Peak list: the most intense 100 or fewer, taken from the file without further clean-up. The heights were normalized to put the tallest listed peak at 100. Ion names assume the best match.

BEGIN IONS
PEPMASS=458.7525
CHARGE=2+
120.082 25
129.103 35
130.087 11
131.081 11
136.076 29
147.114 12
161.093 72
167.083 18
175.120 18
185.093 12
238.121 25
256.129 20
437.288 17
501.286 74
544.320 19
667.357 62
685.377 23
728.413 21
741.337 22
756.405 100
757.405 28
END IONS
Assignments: b8 (756.405), b5 (501.286), y2 (161.093), b7-H2O (667.357), b8 13C (757.405), internal PSA-H2O (238.121), b7 (685.377), a8 (728.413), internal PSA (256.129), internal PS-H2O (167.083), internal PS (185.093)
Top candidate: KAGMIPSAAA
ID confidence: very likely, 90%
Could also be: nothing close
Mods: none
Formula: C39H69N11O12S
Calculated monoisotopic mass: 915.4848 Da
Mass error: +6.2 ppm
Share of listed intensity explained: 70%
Backbone bonds with an ion: 3 of 9

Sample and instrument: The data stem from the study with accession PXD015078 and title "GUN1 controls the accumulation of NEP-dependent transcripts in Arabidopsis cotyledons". Taxonomy: Arabidopsis thaliana. The sample: strain: Col-0; genotype: wild type; material: seedlings (cotyledons); treatment: lincomycin; time: 6 days after sowing; extract: soluble protein fraction. Proteolysis: trypsin. Mass spectrometer: Q Exactive.